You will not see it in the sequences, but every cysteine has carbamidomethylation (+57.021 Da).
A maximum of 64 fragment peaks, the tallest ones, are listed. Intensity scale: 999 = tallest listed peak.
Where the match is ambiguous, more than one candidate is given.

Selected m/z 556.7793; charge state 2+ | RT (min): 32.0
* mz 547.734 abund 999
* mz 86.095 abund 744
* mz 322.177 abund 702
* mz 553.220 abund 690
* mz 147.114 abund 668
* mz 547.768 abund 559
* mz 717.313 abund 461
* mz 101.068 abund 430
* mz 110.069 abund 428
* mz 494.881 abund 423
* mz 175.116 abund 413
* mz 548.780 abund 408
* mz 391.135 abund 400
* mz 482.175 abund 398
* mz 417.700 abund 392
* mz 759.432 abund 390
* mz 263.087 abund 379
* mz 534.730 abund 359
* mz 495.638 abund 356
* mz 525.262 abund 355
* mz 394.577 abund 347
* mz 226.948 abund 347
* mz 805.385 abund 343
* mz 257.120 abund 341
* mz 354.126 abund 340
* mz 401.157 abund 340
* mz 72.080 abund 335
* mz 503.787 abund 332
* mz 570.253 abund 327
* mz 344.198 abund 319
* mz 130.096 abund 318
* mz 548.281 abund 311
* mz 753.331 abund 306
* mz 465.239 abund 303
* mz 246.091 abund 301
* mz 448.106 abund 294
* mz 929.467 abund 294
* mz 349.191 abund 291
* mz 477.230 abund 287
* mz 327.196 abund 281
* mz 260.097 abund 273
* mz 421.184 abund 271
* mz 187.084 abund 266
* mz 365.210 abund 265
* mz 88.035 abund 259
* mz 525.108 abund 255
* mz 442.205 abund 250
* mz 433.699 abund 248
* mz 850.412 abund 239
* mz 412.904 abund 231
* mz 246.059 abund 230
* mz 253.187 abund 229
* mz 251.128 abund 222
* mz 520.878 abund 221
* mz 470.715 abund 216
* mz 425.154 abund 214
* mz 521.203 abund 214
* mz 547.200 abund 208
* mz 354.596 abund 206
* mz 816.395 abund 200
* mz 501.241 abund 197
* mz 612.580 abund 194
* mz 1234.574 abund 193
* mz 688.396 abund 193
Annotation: {"147.114": "y1+ +K", "688.396": "y8+", "759.432": "y9+ +A", "354.126": "b3+ +(+27.99)-MGH", "425.154": "b4+ +A", "482.175": "b5+ +G", "553.220": "b6+ +A", "417.700": "b9-H2O++", "547.768": "prec-H2O++", "72.080": "immonium V", "86.095": "immonium L/I", "110.069": "immonium H"}
Peptide: (+27.99)-MGHAGAIVSGGK
Confidence in the match: 30%
Lower-ranked matches: another sequence or form - 70%

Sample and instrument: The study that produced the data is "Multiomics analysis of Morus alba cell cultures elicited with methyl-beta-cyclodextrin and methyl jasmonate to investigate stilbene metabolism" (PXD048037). Species of origin: Morus alba. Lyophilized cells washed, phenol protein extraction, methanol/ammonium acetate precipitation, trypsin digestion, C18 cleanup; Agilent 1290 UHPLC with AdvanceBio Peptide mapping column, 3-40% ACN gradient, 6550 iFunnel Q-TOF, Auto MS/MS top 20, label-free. Experimental condition: material: suspension culture cells; extract: total protein, phenol extraction, tryptic digest; time: 48 h. Proteins were subjected to digestion with trypsin. Peptides were fragmented with CID and the spectra were recorded on 6550 iFunnel Q-TOF LC/MS.